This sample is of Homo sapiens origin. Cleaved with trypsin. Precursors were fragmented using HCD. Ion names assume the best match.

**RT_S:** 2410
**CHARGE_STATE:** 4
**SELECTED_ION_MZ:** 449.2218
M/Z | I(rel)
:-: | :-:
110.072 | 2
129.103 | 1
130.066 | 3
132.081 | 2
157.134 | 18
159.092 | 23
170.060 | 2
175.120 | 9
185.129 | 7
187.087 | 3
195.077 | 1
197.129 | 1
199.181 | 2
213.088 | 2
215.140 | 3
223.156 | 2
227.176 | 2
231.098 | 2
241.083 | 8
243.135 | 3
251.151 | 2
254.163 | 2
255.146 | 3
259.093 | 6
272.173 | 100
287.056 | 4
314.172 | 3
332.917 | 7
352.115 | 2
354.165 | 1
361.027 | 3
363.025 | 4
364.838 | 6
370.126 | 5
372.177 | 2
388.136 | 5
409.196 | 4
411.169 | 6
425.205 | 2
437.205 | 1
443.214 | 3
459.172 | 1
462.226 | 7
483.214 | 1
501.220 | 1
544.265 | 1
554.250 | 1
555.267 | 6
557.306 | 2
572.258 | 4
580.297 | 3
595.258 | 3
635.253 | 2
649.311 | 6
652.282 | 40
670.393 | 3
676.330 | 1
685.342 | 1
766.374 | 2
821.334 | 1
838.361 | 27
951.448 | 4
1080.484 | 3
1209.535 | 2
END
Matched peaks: 175.120 -> y1 +R, 272.173 -> y2 +P, 462.226 -> y8^2+, 555.267 -> y9^2+ +W, 676.330 -> y11^2+ +EL, 185.129 -> b2 +AL, 314.172 -> b3 +Q[Deamidated], 443.214 -> b4 +E, 572.258 -> b5 +E, 685.342 -> b6 +L, 254.163 -> y2-H2O, 255.146 -> y2-NH3, 425.205 -> b4-H2O, 554.250 -> b5-H2O, 157.134 -> a2, 544.265 -> a5, 213.088 -> DP internal, 215.140 -> LQ[Deamidated]-CO internal, 231.098 -> Q[Deamidated]E-CO internal, 241.083 -> Q[Deamidated]E-H2O internal, 243.135 -> LQ[Deamidated] internal, 259.093 -> Q[Deamidated]E internal, 354.165 -> LQ[Deamidated]E-H2O internal, 370.126 -> Q[Deamidated]EE-H2O internal, 372.177 -> LQ[Deamidated]E internal, 388.136 -> Q[Deamidated]EE internal, 409.196 -> HRD internal, 501.220 -> LQ[Deamidated]EE internal, 110.072 -> H immonium, 159.092 -> W immonium
First choice: ALQ[Deamidated]EELWGGEHRDPR (high, 99%)
Elemental formula: C77H116N24O26
Theoretical neutral mass: 1792.8493 Da
Mass error: +4.9 ppm
Explained intensity: 61%
Backbone bonds with an ion: 8 of 14
Protein match: Protein KRBA1 (KRBA1, A5PL33)
Protein positions: 1012-1026
Protein's organism: Homo sapiens
Precursor neutral mass: 1792.858 Da
Order taken from the database: A1-L2, G8-D13